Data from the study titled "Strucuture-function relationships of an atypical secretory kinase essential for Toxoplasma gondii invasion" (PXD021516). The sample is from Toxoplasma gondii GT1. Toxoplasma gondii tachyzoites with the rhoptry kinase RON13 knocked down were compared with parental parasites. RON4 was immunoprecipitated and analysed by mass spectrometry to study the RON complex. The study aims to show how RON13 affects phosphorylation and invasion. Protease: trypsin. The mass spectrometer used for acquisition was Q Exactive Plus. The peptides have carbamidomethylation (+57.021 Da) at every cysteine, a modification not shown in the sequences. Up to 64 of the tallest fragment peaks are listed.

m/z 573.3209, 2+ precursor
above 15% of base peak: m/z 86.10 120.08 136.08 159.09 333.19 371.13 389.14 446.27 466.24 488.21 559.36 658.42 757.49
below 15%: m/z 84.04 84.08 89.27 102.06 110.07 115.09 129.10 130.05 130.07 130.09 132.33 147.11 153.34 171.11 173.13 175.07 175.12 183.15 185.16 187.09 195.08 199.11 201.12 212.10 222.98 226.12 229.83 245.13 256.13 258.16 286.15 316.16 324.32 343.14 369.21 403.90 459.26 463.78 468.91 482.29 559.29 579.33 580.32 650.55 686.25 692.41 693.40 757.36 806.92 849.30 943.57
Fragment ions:
86.10: L/I immonium
159.09: W immonium
171.11: internal-LG
175.07: a2
175.12: y1
258.16: y2-H2O
286.15: internal-WV
316.16: y3-NH3
333.19: y3
371.13: b3-H2O
389.14: b3
446.27: y4
463.78: y8-NH3^2
488.21: b4
559.36: y5
658.42: y6
757.49: y7
943.57: y8
Peptide call: DSWVVLLGTR, almost certain
PTMs: none; Molecular formula: C52H84N14O15; Theoretical neutral mass: 1144.6241 Da; Share of listed intensity explained: 67%; Backbone bonds with an ion: 7 of 9; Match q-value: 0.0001; Protein: Putative carbonyl reductase 1 (TGGT1_290890, S7W4F8); Position in protein: 136-145